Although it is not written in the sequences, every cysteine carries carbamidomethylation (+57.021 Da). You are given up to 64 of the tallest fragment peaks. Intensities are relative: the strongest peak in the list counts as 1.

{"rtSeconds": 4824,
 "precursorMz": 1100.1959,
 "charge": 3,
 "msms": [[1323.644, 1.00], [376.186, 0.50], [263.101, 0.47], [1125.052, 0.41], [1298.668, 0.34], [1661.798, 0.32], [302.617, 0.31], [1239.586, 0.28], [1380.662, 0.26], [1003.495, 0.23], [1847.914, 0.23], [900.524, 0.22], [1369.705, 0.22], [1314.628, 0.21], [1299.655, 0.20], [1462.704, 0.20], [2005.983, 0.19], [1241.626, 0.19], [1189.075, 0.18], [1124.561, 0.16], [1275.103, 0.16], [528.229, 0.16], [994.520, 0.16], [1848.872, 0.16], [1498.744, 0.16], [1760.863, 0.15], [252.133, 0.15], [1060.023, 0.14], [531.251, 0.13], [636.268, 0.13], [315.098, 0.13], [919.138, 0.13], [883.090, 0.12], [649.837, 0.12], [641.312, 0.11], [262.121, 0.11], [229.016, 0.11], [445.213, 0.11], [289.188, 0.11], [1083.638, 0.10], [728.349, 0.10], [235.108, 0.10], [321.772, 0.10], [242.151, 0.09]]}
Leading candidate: FDLYNPATEELSASVYEAGPEDVDRAVAAAK
Estimated confidence: near certain, 99%
Elemental formula: C145H220N36O52; Mass error: -0.6 ppm; Explained intensity: 75%; Bonds covered: 19 of 30; Protein: aldehyde dehydrogenase (NAD(+)) (ASPBRDRAFT_33923, A0A1L9U790); Location: 34-64; Precursor neutral mass: 3297.566 Da
Labelled peaks:
a2 235.108
int AVA 242.151
b2 263.101
y3 289.188
b3 376.186
int PATEE 528.229
b5-NH3 636.268
int PATEEL 641.312
y13++ 649.837
y9 900.524
y20++ 1003.495
y21++ 1060.023
y22++ 1124.561
y22++ M+1 1125.052
y23++ 1189.075
y24++ 1239.586
y12 1241.626
y25++ 1275.103
y13 1298.668
y26-H2O++ 1314.628
y26++ 1323.644
y14 1369.705
y27++ 1380.662
y15 1498.744
y16 1661.798
y17 1760.863
y18 1847.914
y20 2005.983

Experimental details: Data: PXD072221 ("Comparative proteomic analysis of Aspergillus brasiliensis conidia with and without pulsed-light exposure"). The sample was taken from Aspergillus brasiliensis CBS 101740. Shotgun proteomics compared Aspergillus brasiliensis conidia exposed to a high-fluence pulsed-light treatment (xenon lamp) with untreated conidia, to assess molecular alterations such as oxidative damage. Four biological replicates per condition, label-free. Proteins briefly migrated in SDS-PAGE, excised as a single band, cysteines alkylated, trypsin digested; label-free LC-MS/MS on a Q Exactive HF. Recorded for this sample: strain: CBS 101740; material: conidia; treatment: pulsed light; dose: 1.24 J/cm2. Protease used: trypsin. The data come from Q Exactive HF.